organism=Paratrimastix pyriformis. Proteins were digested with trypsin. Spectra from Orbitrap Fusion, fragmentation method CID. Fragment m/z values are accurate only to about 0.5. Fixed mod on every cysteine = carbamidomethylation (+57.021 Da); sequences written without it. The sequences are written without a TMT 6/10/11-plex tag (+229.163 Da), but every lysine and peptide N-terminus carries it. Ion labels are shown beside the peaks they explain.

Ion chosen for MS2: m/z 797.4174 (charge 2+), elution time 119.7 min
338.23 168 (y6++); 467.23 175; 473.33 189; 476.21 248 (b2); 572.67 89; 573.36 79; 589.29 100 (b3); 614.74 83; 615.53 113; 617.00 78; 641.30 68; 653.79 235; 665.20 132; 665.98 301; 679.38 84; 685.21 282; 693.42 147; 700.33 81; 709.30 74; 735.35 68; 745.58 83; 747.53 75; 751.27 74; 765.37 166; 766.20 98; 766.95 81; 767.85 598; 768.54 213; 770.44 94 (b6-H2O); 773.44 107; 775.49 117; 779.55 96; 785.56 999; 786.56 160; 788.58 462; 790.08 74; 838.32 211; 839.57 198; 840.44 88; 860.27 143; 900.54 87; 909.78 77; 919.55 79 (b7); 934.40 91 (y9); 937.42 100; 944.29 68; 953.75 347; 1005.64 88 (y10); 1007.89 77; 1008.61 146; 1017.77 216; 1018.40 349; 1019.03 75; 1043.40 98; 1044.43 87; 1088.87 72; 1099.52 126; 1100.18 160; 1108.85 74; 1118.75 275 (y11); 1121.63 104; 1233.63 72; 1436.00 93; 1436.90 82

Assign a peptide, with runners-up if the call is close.
MDLAGAMNLSVSR
Confidence: 0.99